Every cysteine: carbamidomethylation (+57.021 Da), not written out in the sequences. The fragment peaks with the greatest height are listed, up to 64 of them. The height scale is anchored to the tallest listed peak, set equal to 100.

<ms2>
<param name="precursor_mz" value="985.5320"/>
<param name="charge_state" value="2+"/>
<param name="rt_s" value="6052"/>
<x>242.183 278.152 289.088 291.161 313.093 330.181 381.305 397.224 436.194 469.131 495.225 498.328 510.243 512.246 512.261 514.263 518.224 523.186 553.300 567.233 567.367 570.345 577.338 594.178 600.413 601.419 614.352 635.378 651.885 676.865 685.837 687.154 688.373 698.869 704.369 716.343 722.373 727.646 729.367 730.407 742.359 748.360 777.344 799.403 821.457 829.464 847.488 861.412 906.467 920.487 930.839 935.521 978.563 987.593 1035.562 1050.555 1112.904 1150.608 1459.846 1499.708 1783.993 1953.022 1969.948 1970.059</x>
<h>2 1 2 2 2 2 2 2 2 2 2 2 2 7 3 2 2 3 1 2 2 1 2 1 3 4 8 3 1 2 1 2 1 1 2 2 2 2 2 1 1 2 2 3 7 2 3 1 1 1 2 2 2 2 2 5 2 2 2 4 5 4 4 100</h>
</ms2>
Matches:
- WPIDPLVVDYGDQVIIK 90%
Elemental formula: C94H144N20O26
Calculated mass: 1969.0561 Da
Share of listed intensity explained: 55%
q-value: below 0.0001
Protein: Iron transport multicopper oxidase fio1 (fio1, Q09920)
Location: 55-71
Neutral mass: 1969.049 Da
Identified fragments:
| m/z | ion |
|---|---|
| 397.224 | b3 |
| 512.246 | b4 |
| 600.413 | y5 |
| 704.369 | b6-H2O |
| 722.373 | b6 |
| 821.457 | b7 |
| 935.521 | y8 |
| 1035.562 | b9 |
| 1050.555 | y9 |
| 1783.993 | y16 |
| 1970.059 | parent |

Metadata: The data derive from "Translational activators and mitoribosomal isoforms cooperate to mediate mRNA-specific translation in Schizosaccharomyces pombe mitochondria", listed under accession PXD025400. Origin (species): Schizosaccharomyces pombe 927. The sample: material: mitochondria; extract: anti-cMyc immunoprecipitate. Enzymatic digestion was performed using trypsin. MS/MS acquired on timsTOF Pro.